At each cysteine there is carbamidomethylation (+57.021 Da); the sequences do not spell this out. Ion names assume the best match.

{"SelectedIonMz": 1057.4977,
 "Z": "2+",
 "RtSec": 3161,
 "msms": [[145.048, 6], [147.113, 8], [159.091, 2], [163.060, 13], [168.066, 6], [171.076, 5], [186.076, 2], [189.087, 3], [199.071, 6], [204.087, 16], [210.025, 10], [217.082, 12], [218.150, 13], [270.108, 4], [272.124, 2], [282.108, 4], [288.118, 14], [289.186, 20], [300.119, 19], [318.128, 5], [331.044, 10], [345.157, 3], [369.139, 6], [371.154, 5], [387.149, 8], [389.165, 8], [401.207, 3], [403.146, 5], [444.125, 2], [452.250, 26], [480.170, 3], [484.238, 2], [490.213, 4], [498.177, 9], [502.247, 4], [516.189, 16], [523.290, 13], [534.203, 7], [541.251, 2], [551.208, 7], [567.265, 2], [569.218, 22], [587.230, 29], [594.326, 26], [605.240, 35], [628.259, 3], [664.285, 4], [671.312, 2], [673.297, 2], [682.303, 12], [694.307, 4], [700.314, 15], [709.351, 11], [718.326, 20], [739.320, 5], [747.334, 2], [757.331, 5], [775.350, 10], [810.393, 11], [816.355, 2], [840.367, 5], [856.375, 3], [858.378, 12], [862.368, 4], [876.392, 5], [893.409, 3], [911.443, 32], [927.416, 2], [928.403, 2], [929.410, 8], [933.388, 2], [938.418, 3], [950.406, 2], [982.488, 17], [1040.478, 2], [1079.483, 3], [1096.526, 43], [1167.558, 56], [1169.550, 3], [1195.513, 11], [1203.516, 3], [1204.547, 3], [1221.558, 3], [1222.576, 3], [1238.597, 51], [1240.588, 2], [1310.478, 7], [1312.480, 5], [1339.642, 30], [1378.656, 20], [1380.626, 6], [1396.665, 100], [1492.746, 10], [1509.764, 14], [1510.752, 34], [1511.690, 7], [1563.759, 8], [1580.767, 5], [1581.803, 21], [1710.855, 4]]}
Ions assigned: 147.113 -> y1, 189.087 -> a2, 199.071 -> b2-H2O, 217.082 -> b2, 218.150 -> y2, 270.108 -> int(SEA-H2O), 288.118 -> int(SEA), 289.186 -> y3, 300.119 -> b3-H2O, 318.128 -> b3, 387.149 -> b4-H2O, 389.165 -> int(TSEA), 452.250 -> y4, 516.189 -> b5-H2O, 523.290 -> y5, 534.203 -> b5, 587.230 -> b6-H2O, 594.326 -> y6, 605.240 -> b6, 700.314 -> b7-H2O, 709.351 -> y7, 718.326 -> b7, 757.331 -> b8-H2O, 775.350 -> b8, 810.393 -> y8, 858.378 -> b9-H2O, 876.392 -> b9, 911.443 -> y9, 929.410 -> b10-H2O, 982.488 -> y10, 1079.483 -> y11-NH3, 1096.526 -> y11, 1167.558 -> y12, 1221.558 -> y13-NH3, 1238.597 -> y13, 1339.642 -> y14, 1378.656 -> y15-H2O, 1396.665 -> y15, 1492.746 -> y16-NH3, 1509.764 -> y16, 1563.759 -> y17-NH3, 1580.767 -> y17
Likeliest peptide: DTTSEALGTAANATTN[+0.9840]AAYAAK, probability 0.99
Elemental formula: C87H140N24O37 | Theoretical neutral mass: 2112.9811 Da | Bonds covered: 19 of 21 | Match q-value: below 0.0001 | Source protein: Uncharacterized protein (SMACR_06292, A0A8S8ZWH9) | Location: 392-413 | Species: Sordaria macrospora | Precursor neutral mass: 2112.981 Da | Residues the ladder does not order: D1-T2, S4-E5

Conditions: The sample was obtained from Sordaria macrospora. Experimental condition: strain: R19027 (wild type); genotype: wild type; genome: PRJNA391581; material: mycelium; time: 7 days; medium: BMM liquid medium; method: trypsin digestion, pH 8. The enzyme used for digestion was trypsin.